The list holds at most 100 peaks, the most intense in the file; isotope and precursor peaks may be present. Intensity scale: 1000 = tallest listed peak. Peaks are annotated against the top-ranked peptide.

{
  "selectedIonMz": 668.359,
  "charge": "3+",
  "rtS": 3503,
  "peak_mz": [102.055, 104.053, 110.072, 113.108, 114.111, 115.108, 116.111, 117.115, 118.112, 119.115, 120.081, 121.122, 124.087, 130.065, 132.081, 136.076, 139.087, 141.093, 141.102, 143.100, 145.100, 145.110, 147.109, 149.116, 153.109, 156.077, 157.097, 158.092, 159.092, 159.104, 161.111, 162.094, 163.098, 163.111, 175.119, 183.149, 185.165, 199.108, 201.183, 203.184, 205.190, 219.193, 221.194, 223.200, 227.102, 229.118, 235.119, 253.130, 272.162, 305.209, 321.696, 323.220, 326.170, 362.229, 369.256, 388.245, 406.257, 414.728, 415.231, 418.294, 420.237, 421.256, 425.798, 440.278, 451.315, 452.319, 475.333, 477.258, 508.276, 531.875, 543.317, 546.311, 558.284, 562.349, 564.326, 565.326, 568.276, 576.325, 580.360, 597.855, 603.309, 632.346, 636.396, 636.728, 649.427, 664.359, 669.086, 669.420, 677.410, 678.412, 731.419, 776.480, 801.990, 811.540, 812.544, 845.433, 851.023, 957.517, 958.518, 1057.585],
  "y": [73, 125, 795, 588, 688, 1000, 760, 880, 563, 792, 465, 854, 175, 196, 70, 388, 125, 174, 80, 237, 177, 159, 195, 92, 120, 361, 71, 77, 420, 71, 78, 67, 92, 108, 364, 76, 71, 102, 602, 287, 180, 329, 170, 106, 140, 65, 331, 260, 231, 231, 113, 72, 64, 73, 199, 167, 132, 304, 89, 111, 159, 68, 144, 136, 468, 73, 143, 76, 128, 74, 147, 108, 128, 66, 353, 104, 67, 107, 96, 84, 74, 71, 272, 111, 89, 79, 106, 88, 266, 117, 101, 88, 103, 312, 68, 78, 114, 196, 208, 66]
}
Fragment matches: 102.055 imm E; 110.072 imm H; 113.108 reporter; 114.111 reporter; 115.108 reporter; 116.111 reporter; 117.115 reporter; 118.112 reporter; 119.115 reporter; 121.122 reporter; 158.092 y1-NH3; 159.092 imm W; 175.119 y1; 272.162 b2^2; 305.209 whole tag; 321.696 b3^2; 326.170 int(PEV); 406.257 b1; 414.728 b5^2; 415.231 b5^2 13C; 543.317 b2; 632.346 y5; 731.419 y6; 957.517 y8; 958.518 y8 13C
Possible sequences:
1. (itraq8)-THVADFAPEVAWVTR [secure, 99%]
Mods: an iTRAQ 8-plex tag on the N-terminus; Molecular formula: C85[13C]7H139N24[15N]O25; Calculated mass: 2002.0579 Da; Cleavages seen: 8 of 14; Protein match: Bifunctional glutamate/proline--tRNA ligase (EPRS1, P07814); Protein positions: 1092-1106; Taxon: Homo sapiens; Residues the ladder does not order: A4-D5, F6-A7, P8-E9, A11-T14

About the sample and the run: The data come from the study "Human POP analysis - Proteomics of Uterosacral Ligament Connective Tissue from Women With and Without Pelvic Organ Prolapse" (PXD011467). Organism: Homo sapiens. Sample details: material: uterosacral ligament connective tissue. Digest: trypsin. Run on Q Exactive.